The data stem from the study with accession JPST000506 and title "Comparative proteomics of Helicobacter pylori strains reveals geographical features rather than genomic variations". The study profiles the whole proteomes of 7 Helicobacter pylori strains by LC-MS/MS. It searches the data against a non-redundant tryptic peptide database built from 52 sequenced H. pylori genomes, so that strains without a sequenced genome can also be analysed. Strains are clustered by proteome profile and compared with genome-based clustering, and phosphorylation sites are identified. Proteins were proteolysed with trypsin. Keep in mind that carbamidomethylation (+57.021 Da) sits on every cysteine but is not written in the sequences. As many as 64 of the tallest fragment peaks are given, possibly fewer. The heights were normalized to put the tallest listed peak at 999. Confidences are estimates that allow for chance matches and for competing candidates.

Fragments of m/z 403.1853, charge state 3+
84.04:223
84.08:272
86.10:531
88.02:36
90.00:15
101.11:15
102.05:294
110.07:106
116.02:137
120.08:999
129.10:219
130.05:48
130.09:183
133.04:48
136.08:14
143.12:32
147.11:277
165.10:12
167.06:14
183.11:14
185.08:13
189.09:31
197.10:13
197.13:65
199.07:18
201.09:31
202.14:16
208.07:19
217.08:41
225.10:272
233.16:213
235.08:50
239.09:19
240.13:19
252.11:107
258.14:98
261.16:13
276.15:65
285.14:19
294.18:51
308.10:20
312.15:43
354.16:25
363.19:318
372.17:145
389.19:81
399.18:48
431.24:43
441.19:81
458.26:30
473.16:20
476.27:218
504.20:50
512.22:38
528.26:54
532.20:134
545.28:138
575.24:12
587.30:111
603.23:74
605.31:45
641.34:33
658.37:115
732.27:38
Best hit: SHFCAEISEK
Confidence: 99%
Formula: C51H78N14O18S; Calculated monoisotopic mass: 1206.5339 Da; Mass error: +0.1 ppm; Intensity explained: 75%; Source protein: Aspartate--tRNA(Asp/Asn) ligase (aspS, A0AB73QLB2); Residues: 3-12; Protein's organism: Helicobacter pylori; Precursor neutral mass: 1206.534 Da; Order not shown by the fragments: S1-H2
Annotation: 84.04 immonium E-H2O | 84.08 immonium K-NH3 | 86.10 immonium L/I | 101.11 immonium K | 102.05 immonium E | 110.07 immonium H | 120.08 immonium F | 129.10 y1-H2O | 130.09 y1-NH3 | 133.04 immonium C(cam) | 147.11 y1 | 189.09 int SE-CO | 197.10 a2 | 199.07 int SE-H2O | 201.09 int AE | 217.08 int SE | 225.10 b2 | 258.14 y2-H2O | 276.15 y2 | 285.14 int HF | 308.10 int FC | 354.16 b3-H2O | 363.19 y3 | 372.17 b3 | 458.26 y4-H2O | 476.27 y4 | 504.20 a4 | 532.20 b4 | 575.24 a5 | 587.30 y5-H2O | 603.23 b5 | 605.31 y5